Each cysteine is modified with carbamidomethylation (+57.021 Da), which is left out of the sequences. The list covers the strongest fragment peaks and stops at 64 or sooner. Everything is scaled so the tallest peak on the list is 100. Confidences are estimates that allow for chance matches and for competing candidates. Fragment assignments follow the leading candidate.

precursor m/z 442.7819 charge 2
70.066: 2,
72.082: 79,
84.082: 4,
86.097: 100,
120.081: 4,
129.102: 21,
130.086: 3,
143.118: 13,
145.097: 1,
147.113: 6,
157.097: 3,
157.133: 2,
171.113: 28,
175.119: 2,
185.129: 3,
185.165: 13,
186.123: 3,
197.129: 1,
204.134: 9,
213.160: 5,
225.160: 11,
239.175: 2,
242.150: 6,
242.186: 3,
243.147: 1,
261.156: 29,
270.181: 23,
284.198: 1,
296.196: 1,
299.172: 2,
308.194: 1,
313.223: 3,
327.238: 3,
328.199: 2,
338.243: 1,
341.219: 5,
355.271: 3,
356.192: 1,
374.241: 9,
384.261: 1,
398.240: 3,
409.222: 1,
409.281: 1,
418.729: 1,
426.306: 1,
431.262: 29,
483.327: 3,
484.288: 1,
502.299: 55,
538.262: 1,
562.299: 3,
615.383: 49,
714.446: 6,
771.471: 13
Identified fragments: y1 +K = 147.113, y2 +G = 204.134, y3 +G = 261.156, y4 +L = 374.241, y5 +G = 431.262, y6 +A = 502.299, y7 +L = 615.383, y7²⁺ = 308.194, y8 +V = 714.446, y9 +G = 771.471, b2 +LG = 171.113, b3 +V = 270.181, y1-H2O = 129.102, y1-NH3 = 130.086, y2-H2O = 186.123, y3-H2O = 243.147, a2 = 143.118, a3 = 242.186, internal GV = 157.097, internal LA-CO = 157.133, internal LA = 185.129, internal VL-CO = 185.165, internal VL = 213.160, internal LAG = 242.150, internal VLA = 284.198, internal AGLG = 299.172, internal GVLA = 341.219, imm. V = 72.082, imm. K-NH3 = 84.082, imm. L/I = 86.097
Possible sequences:
  LGVLAGLGGK | 0.99
Calculated monoisotopic mass: 883.5491 Da; Mass error: +0.2 ppm; Intensity explained: 90%; Backbone bonds with an ion: 9 of 9; Order not fixed by the main ion series: none

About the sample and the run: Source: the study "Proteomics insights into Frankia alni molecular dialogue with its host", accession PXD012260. Source species: Frankia alni ACN14a. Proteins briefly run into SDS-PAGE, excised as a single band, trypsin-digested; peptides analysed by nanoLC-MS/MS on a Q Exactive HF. Sample details: strain: ACN14a. The proteins underwent trypsin digestion.